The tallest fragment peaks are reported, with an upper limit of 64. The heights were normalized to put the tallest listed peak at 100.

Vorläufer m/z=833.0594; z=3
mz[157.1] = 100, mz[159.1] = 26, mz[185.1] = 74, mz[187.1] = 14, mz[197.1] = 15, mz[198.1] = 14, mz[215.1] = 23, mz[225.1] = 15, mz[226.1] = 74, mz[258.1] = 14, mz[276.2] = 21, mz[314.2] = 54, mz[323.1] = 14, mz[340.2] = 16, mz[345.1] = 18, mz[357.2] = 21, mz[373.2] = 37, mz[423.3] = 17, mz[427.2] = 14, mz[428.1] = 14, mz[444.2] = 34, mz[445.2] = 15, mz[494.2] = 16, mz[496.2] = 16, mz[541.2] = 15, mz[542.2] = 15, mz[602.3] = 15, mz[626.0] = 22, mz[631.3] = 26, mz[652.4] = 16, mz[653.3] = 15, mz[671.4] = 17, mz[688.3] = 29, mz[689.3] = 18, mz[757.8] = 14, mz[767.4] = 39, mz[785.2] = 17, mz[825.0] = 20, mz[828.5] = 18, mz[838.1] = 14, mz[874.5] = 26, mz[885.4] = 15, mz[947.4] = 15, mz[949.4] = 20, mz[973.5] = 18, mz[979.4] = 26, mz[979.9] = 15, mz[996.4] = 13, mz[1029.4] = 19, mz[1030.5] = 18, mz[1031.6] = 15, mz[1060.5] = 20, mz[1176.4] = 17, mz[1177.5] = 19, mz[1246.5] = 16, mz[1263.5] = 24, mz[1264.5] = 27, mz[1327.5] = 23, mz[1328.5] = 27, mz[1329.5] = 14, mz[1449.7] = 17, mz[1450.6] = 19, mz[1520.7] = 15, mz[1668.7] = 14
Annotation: 157.1: a2; 159.1: imm(W); 185.1: b2; 258.1: y2-H2O; 276.2: y2; 314.2: b3; 423.3: y3; 427.2: b4; 494.2: y4; 541.2: b5; 631.3: y5; 671.4: y6-NH3; 688.3: y6; 757.8: y12²⁺; 949.4: y8; 979.4: y16²⁺; 1029.4: b18-NH3²⁺ or b18-H2O²⁺; 1060.5: y9-NH3; 1176.4: b20²⁺; 1327.5: y11
Peptide matches:
1) AIELNPQFAWSYQNM[+15.9949]GHAFEK (secure)
Mass error: +1.3 ppm; Matched intensity: 39%; Backbone bonds with an ion: 13 of 20; Source protein: Tetratricopeptide TPR_2 (Tery_3239, Q10ZH0)

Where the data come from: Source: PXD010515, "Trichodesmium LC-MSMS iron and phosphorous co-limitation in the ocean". The sample derives from Trichodesmium erythraeum IMS101. Experimental condition: strain: IMS101. Proteolysis was carried out with trypsin. Instrument for these spectra: Orbitrap Fusion. Fragment masses are of low resolution, good to about 0.5 m/z.